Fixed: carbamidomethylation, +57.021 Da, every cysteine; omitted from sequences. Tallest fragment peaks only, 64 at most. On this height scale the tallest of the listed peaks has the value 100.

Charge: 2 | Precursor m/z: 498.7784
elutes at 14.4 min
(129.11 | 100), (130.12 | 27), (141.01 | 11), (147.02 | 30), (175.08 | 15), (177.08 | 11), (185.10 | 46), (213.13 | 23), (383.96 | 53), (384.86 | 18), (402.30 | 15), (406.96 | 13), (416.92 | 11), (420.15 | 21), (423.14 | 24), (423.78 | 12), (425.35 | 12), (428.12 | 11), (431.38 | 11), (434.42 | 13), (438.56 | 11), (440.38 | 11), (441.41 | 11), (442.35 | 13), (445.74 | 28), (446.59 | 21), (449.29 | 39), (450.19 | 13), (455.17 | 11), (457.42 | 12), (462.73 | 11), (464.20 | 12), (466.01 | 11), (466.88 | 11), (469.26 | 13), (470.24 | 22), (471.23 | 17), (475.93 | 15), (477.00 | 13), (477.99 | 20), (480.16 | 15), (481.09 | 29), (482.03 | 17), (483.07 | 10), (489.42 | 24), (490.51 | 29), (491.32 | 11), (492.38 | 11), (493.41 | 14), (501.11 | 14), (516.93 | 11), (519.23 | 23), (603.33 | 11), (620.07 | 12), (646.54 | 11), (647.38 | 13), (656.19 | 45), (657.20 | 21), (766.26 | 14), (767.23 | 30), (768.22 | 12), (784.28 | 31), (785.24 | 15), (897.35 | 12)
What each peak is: y1 (147.02), y4 (420.15), y5 (519.23), y6 (656.19), y7 (784.28), y8 (897.35), y8^2+ (449.29), b2 (213.13), y1-H2O (129.11), y7-H2O (766.26), a2 (185.10), y6 isotope (657.20), y7 isotope (785.24)
Top candidate: VLQHVGSEK
Confidence in the match: 99%
Calculated monoisotopic mass: 995.5400 Da
Precursor mass error: +2.3 ppm
Intensity explained: 34%

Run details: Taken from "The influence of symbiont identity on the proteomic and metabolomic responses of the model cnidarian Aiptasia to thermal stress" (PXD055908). Sample: Exaiptasia diaphana. Proteins were subjected to digestion with trypsin. Peptides were fragmented with HCD and the spectra were recorded on Orbitrap Fusion Lumos. The fragment scans are low resolution (about ±0.5 m/z).